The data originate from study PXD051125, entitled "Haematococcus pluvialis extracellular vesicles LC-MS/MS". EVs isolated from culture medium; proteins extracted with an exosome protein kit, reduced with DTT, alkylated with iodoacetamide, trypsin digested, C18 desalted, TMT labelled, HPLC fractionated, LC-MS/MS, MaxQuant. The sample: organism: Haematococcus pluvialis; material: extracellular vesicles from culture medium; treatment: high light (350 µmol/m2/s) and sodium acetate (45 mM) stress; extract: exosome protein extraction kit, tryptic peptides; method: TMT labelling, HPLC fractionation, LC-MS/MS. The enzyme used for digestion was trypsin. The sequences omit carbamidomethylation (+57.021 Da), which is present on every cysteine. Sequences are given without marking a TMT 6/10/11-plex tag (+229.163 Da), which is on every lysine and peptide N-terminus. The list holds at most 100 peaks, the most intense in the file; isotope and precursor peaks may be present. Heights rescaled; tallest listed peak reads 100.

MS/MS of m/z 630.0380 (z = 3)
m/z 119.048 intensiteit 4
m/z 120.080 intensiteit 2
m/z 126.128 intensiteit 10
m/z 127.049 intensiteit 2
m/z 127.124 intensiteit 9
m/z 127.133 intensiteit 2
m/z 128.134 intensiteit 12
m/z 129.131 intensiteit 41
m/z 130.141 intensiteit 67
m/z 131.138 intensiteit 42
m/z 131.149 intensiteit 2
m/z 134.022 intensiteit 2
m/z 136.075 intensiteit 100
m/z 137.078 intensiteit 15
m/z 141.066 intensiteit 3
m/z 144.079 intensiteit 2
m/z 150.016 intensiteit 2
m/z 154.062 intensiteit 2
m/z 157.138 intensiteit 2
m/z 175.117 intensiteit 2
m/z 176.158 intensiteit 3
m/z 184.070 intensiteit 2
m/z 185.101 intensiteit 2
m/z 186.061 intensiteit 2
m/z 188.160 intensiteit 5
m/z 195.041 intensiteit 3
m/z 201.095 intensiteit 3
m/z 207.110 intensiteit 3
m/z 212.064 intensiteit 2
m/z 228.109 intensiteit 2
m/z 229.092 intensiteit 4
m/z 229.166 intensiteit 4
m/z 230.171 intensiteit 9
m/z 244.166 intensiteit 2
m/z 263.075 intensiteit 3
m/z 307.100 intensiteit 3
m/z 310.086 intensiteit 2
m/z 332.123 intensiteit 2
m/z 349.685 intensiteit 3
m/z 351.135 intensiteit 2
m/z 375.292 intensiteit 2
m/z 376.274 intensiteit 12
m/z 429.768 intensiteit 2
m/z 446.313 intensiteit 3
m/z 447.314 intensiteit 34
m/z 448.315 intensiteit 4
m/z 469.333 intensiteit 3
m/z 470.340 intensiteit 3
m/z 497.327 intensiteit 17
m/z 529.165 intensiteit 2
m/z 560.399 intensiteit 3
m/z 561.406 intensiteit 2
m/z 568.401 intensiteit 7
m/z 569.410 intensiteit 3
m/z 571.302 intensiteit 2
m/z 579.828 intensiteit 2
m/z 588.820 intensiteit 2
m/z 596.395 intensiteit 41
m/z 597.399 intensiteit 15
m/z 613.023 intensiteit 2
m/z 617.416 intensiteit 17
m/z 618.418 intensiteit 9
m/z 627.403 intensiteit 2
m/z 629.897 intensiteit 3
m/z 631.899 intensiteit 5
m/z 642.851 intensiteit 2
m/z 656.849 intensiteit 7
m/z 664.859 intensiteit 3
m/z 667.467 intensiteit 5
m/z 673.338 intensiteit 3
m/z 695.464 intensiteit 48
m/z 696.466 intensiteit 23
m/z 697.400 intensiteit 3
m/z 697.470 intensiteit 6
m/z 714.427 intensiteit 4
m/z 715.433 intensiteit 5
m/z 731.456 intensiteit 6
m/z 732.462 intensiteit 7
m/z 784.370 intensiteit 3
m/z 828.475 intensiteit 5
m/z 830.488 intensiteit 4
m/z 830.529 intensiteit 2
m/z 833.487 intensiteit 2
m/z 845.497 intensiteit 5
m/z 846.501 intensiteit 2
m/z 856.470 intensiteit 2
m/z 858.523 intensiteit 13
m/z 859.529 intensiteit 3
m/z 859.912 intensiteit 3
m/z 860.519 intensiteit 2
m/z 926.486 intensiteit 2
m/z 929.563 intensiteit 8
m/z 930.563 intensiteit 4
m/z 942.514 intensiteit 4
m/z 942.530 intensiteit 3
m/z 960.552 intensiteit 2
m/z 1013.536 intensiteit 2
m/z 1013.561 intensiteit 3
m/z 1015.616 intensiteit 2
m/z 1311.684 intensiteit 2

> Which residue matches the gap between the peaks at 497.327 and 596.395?
The peaks are 99.068 apart, matching valine (V) with residue mass 99.068.

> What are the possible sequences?
GPLVVYANNNGIAK
Reliability: 99%
Other possibilities: nothing close

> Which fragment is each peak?
136.075: imm(Y), 130.141: reporter, 695.464: b(5), 131.138: reporter, 129.131: reporter, 596.395: b(4), 447.314: y(2), 696.466: b(5) isotope, 617.416: y(4), 497.327: b(3), 137.078: imm(Y) isotope, 597.399: b(4) isotope, 858.523: b(6), 376.274: y(1), 128.134: reporter, 126.128: reporter, 230.171: whole tag, 618.418: y(4) isotope, 127.124: reporter, 929.563: b(7), 568.401: a(4), 731.456: y(5), 697.470: b(5) 2nd isotope, 667.467: a(5), 828.475: y(6)-NH3, 845.497: y(6), 448.315: y(2) isotope, 229.092: internal NN, 942.514: y(7)-NH3, 930.563: b(7) isotope, 714.427: y(5)-NH3, 560.399: y(3), 859.529: b(6) isotope, 201.095: internal NN-CO, 469.333: a(3), 1013.561: y(8)-NH3, 561.406: y(3) isotope, 127.133: reporter, 830.529: a(6), 846.501: y(6) isotope, 131.149: reporter, 1311.684: b(11)-NH3

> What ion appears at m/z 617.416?
The ion at m/z 617.416 is y(4), corresponding to the last 4 residues (GIAK), charge 1+.

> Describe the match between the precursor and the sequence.
Calculated m/z: 630.0401; error: -3.3 ppm.

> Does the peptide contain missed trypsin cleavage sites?
Missed cleavages: none.

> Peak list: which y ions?
y1, y2, y3, y4, y5 and y6.